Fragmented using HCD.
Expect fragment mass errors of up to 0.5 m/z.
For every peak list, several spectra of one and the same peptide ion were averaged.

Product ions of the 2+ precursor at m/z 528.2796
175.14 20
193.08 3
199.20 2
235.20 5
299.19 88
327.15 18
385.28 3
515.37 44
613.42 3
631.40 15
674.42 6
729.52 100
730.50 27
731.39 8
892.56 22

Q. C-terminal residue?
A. Arginine (R).

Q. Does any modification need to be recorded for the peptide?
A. None to report.

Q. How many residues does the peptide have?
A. Peptide length = 8 residues.

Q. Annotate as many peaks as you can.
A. 175.14 is y1 | 299.19 is a2 | 327.15 is b2 | 385.28 is y3-NH3 | 515.37 is y4 | 613.42 is y5-NH3 | 729.52 is y6 | 730.50 is y6 13C | 892.56 is y7

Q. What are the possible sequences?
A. YYVDLLNR [high]

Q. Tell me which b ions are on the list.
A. b2.

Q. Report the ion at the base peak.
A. It is y6 at m/z 729.52: the last 6 residues (VDLLNR), charge 1+.

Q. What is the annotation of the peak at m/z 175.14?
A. m/z 175.14 is identified as y1, representing the last residue (R), charge 1+.

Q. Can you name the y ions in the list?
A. y1, y4, y6 and y7.